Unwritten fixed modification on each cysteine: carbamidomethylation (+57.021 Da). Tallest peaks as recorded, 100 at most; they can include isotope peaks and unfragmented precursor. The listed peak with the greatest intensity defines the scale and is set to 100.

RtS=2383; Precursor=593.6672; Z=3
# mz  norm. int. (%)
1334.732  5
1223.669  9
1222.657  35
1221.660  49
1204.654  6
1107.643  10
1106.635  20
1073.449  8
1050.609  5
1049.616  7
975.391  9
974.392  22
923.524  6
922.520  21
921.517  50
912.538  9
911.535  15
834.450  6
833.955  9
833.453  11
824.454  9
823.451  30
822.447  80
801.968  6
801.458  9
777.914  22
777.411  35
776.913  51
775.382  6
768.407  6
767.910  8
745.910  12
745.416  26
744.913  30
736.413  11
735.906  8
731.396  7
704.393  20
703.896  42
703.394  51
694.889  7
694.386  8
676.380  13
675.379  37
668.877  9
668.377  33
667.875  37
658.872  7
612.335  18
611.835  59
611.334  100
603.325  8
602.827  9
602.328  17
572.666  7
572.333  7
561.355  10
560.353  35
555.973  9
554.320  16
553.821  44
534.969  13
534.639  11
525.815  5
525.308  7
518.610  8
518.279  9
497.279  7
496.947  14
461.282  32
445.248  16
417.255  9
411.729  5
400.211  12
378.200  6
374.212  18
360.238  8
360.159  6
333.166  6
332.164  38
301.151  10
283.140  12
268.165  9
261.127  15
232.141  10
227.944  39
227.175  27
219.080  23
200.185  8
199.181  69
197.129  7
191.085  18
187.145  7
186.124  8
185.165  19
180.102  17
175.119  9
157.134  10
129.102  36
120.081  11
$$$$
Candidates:
- ILM(+15.99)AIN(+0.98)GKVFDVTKGR, probability 99%
Calculated monoisotopic mass: 1777.9760 Da | Precursor error: +2.1 ppm | Share of listed intensity explained: 81% | Bond coverage: 15 of 15 | Residues whose order the peaks leave open: none
Peak labels: 120.081 = immonium F, 175.119 = y(1), 186.124 = internal-GK, 191.085 = internal-M(+15.99)A-CO, 199.181 = a(2), 200.185 = a(2) iso1, 219.080 = internal-M(+15.99)A, 227.175 = b(2), 232.141 = y(2), 261.127 = internal-LM(+15.99), 301.151 = internal-N(+0.98)GK, 332.164 = internal-LM(+15.99)A, 333.166 = internal-LM(+15.99)A iso1, 360.238 = y(3), 374.212 = b(3), 411.729 = y(7) 2+, 417.255 = a(4), 445.248 = b(4), 461.282 = y(4), 518.279 = y(14) 3+, 518.610 = y(14) 3+ iso1, 525.308 = y(9) 2+, 553.821 = y(10) 2+, 554.320 = y(10) 2+ iso1, 555.973 = y(15) 3+, 560.353 = y(5), 561.355 = y(5) iso1, 572.333 = parent-CH4SO 3+, 572.666 = parent-CH4SO 3+ iso1, 602.328 = y(11)-H2O 2+, 602.827 = y(11)-H2O 2+ iso1, 603.325 = y(11)-H2O 2+ iso2, 611.334 = y(11) 2+, 611.835 = y(11) 2+ iso1, 612.335 = y(11) 2+ iso2, 658.872 = y(12)-H2O 2+, 667.875 = y(12) 2+, 668.377 = y(12) 2+ iso1, 668.877 = y(12) 2+ iso2, 675.379 = y(6), 676.380 = y(6) iso1, 694.386 = y(13)-H2O 2+, 694.889 = y(13)-H2O 2+ iso1, 703.394 = y(13) 2+, 703.896 = y(13) 2+ iso1, 704.393 = y(13) 2+ iso2, 744.913 = y(14)-CH4SO 2+, 745.416 = y(14)-CH4SO 2+ iso1, 767.910 = y(14)-H2O 2+, 768.407 = y(14)-H2O 2+ iso1, 776.913 = y(14) 2+, 777.411 = y(14) 2+ iso1, 777.914 = y(14) 2+ iso2, 801.458 = y(15)-CH4SO 2+, 822.447 = y(7), 823.451 = y(7) iso1, 824.454 = y(7) iso2, 833.453 = y(15) 2+, 833.955 = y(15) 2+ iso1, 834.450 = y(15) 2+ iso2, 921.517 = y(8), 922.520 = y(8) iso1, 923.524 = y(8) iso2, 1049.616 = y(9), 1106.635 = y(10), 1107.643 = y(10) iso1, 1221.660 = y(11), 1222.657 = y(11) iso1, 1223.669 = y(11) iso2, 1334.732 = y(12)

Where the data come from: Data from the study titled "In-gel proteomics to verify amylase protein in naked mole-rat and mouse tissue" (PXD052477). Organisms in this study: Mus musculus and Heterocephalus glaber. Sample details: extract: in-gel tryptic digest. The proteins were cleaved with trypsin. The peptide ions were fragmented by HCD; the mass spectrometer was Orbitrap Exploris 480.